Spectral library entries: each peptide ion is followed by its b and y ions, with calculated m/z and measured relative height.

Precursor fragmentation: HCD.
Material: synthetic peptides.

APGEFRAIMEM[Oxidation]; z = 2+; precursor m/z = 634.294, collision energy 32
166.053(100%) <y1>
169.097(22%) <b2>
226.119(8%) <b3>
295.096(30%) <y2>
329.669(2%) <b6(2+)>
355.161(12%) <b4>
365.188(2%) <b7(2+)>
421.730(7%) <b8(2+)>
426.136(31%) <y3>
487.250(4%) <b9(2+)>
539.220(2%) <y4>
551.771(6%) <b10(2+)>
598.776(95%) <y10(2+)>
610.258(2%) <y5>
658.331(16%) <b6>
729.368(12%) <b7>
766.359(11%) <y6>
842.452(42%) <b8>
913.427(31%) <y7>
973.492(52%) <b9>
1042.470(14%) <y8>
1099.491(83%) <y9>
1102.535(44%) <b10>
1196.544(8%) <y10>

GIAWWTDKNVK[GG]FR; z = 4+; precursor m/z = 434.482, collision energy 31
171.113(20%) <b2>
175.119(9%) <y1>
242.150(2%) <b3>
322.187(22%) <y2>
453.269(17%) <y6(2+)>
510.783(16%) <y7(2+)>
561.307(51%) <y8(2+)>
564.325(28%) <y3>
654.346(100%) <y9(2+)>
663.394(16%) <y4>
777.437(31%) <y5>
905.532(9%) <y6>
1020.559(10%) <y7>
1121.606(7%) <y8>

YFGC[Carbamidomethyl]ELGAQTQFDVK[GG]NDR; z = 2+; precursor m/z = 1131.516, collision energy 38
175.119(38%) <y1>
290.146(9%) <y2>
311.139(27%) <b2>
368.160(15%) <b3>
404.189(18%) <y3>
646.327(36%) <y4>
745.395(100%) <y5>
860.422(31%) <y6>
1007.490(38%) <y7>
1135.549(23%) <y8>
1236.597(50%) <y9>
1364.655(24%) <y10>
1435.692(22%) <y11>
1492.714(72%) <y12>
1605.798(23%) <y13>
1734.841(8%) <y14>

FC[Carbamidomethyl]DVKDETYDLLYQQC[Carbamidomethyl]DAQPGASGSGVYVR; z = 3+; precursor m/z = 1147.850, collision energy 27
175.119(6%) <y1>
274.187(3%) <y2>
308.106(3%) <b2>
423.133(4%) <b3>
437.251(9%) <y3>
522.202(3%) <b4>
525.272(26%) <y11(2+)>
536.319(1%) <y4>
593.341(5%) <y5>
637.256(7%) <b10(2+)>
650.297(1%) <b5>
680.373(2%) <y6>
693.798(6%) <b11(2+)>
737.394(8%) <y7>
750.340(3%) <b12(2+)>
765.324(2%) <b6>
824.426(14%) <y8>
831.871(1%) <b13(2+)>
890.408(2%) <y17(2+)>
894.366(7%) <b7>
895.463(2%) <y9>
952.485(6%) <y10>
959.930(1%) <b15(2+)>
971.939(2%) <y18(2+)>
995.414(3%) <b8>
1049.537(100%) <y11>
1132.977(2%) <b18(2+)>
1158.477(3%) <b9>
1177.596(8%) <y12>
1197.007(3%) <b19(2+)>
1248.633(5%) <y13>
1273.504(5%) <b10>
1363.660(4%) <y14>
1386.588(6%) <b11>
1499.672(8%) <b12>
1523.691(5%) <y15>
1651.749(2%) <y16>
1662.736(3%) <b13>
1779.808(2%) <y17>
1790.794(2%) <b14>

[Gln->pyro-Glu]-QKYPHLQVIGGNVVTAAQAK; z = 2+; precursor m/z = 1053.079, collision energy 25
218.150(9%) <y2>
346.208(17%) <y3>
417.246(16%) <y4>
488.283(14%) <y5>
500.250(4%) <b4>
589.330(24%) <y6>
637.309(15%) <b5>
688.399(13%) <y7>
750.393(36%) <b6>
758.917(5%) <b14(2+)>
803.457(6%) <y16(2+)>
851.984(100%) <y17(2+)>
878.452(24%) <b7>
880.478(15%) <b17(2+)>
933.515(20%) <y18(2+)>
944.507(23%) <b18(2+)>
958.532(10%) <y10>
977.520(27%) <b8>
980.026(25%) <b19(2+)>
1015.553(50%) <y11>
1090.604(41%) <b9>
1128.637(37%) <y12>
1147.626(7%) <b10>
1227.706(23%) <y13>
1355.764(32%) <y14>
1417.759(7%) <b13>
1468.848(9%) <y15>
1516.827(17%) <b14>
1617.875(5%) <b15>
1688.912(7%) <b16>
1759.949(7%) <b17>

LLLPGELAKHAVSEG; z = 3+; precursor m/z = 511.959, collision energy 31
205.082(2%) <y2>
227.175(55%) <b2>
292.114(9%) <y3>
340.259(4%) <b3>
391.182(2%) <y4>
462.219(1%) <y5>
549.283(6%) <y11(2+)>
597.809(100%) <y12(2+)>
599.278(4%) <y6>
654.351(47%) <y13(2+)>
710.893(3%) <y14(2+)>
727.373(3%) <y7>
798.410(5%) <y8>
911.495(4%) <y9>
1097.559(4%) <y11>
1194.611(2%) <y12>

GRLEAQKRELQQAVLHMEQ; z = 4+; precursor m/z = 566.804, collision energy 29
147.076(66%) <y1>
264.150(2%) <b5(2+)>
276.119(8%) <y2>
328.180(7%) <b6(2+)>
378.689(5%) <y6(2+)>
394.563(7%) <b10(3+)>
407.159(13%) <y3>
414.208(3%) <y7(2+)>
437.249(26%) <b11(3+)>
456.257(20%) <b4>
470.278(5%) <b8(2+)>
478.237(2%) <y8(2+)>
479.936(41%) <b12(3+)>
503.615(43%) <b13(3+)>
527.294(24%) <b5>
534.799(14%) <b9(2+)>
536.637(10%) <b14(3+)>
544.218(31%) <y4>
574.332(13%) <b15(3+)>
591.341(22%) <b10(2+)>
603.653(4%) <y15(3+)>
620.018(52%) <b16(3+)>
655.370(100%) <b11(2+)>
657.302(56%) <y5>
663.699(27%) <b17(3+)>
706.713(83%) <b18(3+)>
719.400(44%) <b12(2+)>
754.918(53%) <b13(2+)>
756.371(68%) <y6>
804.452(20%) <b14(2+)>
827.408(44%) <y7>
860.995(41%) <b15(2+)>
929.524(4%) <b16(2+)>
955.467(11%) <y8>

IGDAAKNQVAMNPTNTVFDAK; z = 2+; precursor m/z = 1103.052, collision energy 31
147.113(18%) <y1>
218.150(53%) <y2>
286.140(21%) <b3>
333.177(34%) <y3>
357.177(18%) <b4>
428.214(34%) <b5>
480.245(68%) <y4>
556.309(18%) <b6>
579.314(29%) <y5>
670.352(32%) <b7>
680.361(18%) <y6>
794.404(13%) <y7>
798.410(32%) <b8>
889.449(11%) <y16(2+)>
897.479(45%) <b9>
960.486(11%) <y18(2+)>
968.516(24%) <b10>
992.505(100%) <y9>
994.481(8%) <b19(2+)>
1099.556(21%) <b11>
1106.548(34%) <y10>
1213.599(34%) <b12>
1237.588(29%) <y11>
1308.625(61%) <y12>
1310.652(11%) <b13>
1407.694(24%) <y13>
1649.795(16%) <y15>